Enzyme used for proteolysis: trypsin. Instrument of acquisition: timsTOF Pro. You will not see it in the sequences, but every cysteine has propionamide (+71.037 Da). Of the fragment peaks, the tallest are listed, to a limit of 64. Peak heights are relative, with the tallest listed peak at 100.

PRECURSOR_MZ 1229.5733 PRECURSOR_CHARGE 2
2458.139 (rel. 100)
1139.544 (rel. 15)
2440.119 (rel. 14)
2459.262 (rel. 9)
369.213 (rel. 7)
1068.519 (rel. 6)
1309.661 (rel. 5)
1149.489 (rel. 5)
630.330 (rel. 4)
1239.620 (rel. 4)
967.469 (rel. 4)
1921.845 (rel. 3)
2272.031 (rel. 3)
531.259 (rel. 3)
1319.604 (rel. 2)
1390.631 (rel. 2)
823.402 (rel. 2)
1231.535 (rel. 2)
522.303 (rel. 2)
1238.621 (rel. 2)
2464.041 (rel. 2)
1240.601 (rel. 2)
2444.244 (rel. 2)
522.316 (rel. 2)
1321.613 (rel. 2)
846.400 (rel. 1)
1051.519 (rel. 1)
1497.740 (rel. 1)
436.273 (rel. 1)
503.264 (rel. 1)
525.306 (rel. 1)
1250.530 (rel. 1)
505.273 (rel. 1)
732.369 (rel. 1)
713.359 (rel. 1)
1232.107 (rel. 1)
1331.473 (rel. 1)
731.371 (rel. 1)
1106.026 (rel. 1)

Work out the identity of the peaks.
503.264 a5+, 505.273 y4-NH3+, 522.303 y4+, 531.259 b5+, 630.330 b6+, 713.359 b7-H2O+, 731.371 b7+, 823.402 y6+, 846.400 b8+, 967.469 y8+, 1068.519 y9+, 1139.544 y10+, 1149.489 b11+, 1238.621 y11+, 1309.661 y12+, 1319.604 b13+, 1390.631 b14+, 1497.740 y14+, 2272.031 y21+, 2458.139 precursor+

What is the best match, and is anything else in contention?
1. VSCLGVTDDGMAVATGSWDSFLR (confidence 0.99)

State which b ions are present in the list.
b5, b6, b7, b8, b11, b13 and b14.

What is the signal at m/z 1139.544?
The identity of the m/z 1139.544 peak is y10+: the last 10 residues (ATGSWDSFLR), charge 1+.